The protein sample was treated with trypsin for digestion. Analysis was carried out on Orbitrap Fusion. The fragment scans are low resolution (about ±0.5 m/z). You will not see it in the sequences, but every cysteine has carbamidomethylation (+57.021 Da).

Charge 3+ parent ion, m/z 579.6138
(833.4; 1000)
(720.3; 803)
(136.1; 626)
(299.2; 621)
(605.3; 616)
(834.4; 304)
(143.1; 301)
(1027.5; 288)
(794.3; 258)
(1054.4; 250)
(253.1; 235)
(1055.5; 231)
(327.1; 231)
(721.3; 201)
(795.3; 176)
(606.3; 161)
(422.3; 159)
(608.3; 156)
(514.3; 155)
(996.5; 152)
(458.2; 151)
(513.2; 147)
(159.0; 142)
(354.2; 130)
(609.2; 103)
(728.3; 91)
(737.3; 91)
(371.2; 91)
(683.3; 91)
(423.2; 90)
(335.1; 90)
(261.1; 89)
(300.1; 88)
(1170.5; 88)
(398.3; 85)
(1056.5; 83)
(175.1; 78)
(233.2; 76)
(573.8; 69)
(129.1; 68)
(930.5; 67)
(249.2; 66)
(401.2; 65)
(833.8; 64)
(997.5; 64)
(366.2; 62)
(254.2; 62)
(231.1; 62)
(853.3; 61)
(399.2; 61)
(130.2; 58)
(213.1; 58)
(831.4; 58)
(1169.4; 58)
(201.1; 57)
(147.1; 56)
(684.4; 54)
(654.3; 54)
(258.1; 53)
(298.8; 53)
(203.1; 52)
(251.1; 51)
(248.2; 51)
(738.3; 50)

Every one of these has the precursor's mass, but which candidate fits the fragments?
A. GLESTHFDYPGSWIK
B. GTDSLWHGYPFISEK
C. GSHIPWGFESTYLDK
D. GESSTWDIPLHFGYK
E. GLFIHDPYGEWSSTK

E

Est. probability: 99%
Identified fragments: 720.3 = y6-NH3, 136.1 = imm. Y, 143.1 = a2, 794.3 = y7, 1054.4 = y9, 721.3 = y6-NH3 iso1, 422.3 = y4, 608.3 = y5, 159.0 = imm. W, 737.3 = y6, 683.3 = b6, 335.1 = y3, 573.8 = parent-H2O^3+, 129.1 = y1-H2O, 231.1 = y2-NH3, 831.4 = y14-H2O^2+, 1169.4 = y10, 147.1 = y1, 248.2 = y2, 738.3 = y6 iso1